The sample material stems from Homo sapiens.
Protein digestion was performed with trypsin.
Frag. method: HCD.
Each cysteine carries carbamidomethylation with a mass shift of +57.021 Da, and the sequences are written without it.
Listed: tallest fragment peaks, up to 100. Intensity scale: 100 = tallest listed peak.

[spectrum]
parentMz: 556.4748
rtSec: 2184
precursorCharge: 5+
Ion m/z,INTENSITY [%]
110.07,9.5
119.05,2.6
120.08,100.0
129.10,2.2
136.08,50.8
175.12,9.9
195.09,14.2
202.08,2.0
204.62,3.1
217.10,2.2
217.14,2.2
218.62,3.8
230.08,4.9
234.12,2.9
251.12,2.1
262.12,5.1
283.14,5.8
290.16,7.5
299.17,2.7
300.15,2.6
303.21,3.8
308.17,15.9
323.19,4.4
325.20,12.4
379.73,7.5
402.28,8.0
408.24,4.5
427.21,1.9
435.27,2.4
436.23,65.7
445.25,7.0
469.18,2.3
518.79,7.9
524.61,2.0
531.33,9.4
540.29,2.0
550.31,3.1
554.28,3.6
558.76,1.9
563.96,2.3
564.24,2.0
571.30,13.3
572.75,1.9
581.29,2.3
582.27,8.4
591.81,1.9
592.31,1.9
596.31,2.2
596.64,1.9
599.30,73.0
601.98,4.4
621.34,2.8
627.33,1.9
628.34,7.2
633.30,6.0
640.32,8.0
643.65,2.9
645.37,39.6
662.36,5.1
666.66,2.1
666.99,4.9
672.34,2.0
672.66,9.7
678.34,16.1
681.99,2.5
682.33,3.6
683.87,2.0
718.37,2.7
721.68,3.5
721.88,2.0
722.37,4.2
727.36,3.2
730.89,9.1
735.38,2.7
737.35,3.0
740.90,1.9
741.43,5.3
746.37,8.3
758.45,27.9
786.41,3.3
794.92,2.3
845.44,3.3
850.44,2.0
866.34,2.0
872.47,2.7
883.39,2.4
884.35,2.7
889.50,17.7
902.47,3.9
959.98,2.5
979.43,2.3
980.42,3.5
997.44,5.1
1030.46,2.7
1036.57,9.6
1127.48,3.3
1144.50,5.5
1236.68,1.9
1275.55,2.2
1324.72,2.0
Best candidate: HGIQYFNN[+0.9840]NTQHSSLFMLNEVKR
Confidence: medium
Other candidates: HGIQYFNNN[+0.9840]TQHSSLFMLNEVKR (very low); HGIQYFN[+0.9840]NNTQHSSLFMLNEVKR (very low)
Positional isomers that this scan does not fully resolve.
Species: Homo sapiens
Observed mass: 2777.338 Da
Interpreted peaks for the leading candidate:
ion	m/z
imm(F)	120.08
b_5	599.30
b_4	436.23
imm(Y)	136.08
y_5	645.37
y_6	758.45
y_7	889.50
y_17³⁺	678.34
b_3	308.17
b_2	195.09
a_5	571.30
y_1	175.12
y_8	1036.57
imm(H)	110.07
y_4	531.33
y_12²⁺	730.89
b_5-NH3	582.27
b_6	746.37
y_16³⁺	640.32
y_3	402.28
y_8²⁺	518.79
y_6²⁺	379.73
b_3-H2O	290.16
y_5-NH3	628.34
y_7²⁺	445.25
y_6-NH3	741.43
int. FN	262.12
y_11²⁺	662.36
int. NN[+0.9840]	230.08
a_4	408.24
y_15³⁺	601.98
y_5²⁺	323.19
y_15²⁺	902.47
b_4²⁺	218.62
y_2	303.21
y_13-NH3²⁺	786.41
y_14²⁺	845.44
y_18³⁺	727.36
int. FN-CO	234.12
y_7-NH3	872.47
int. GIQ	299.17
a_6	718.37
b_5²⁺	300.15
y_16²⁺	959.98
y_13²⁺	794.92
y_14³⁺	563.96
b_5-H2O	581.29
int. NN[+0.9840]-CO	202.08
y_12-H2O²⁺	721.88
y_10	1236.68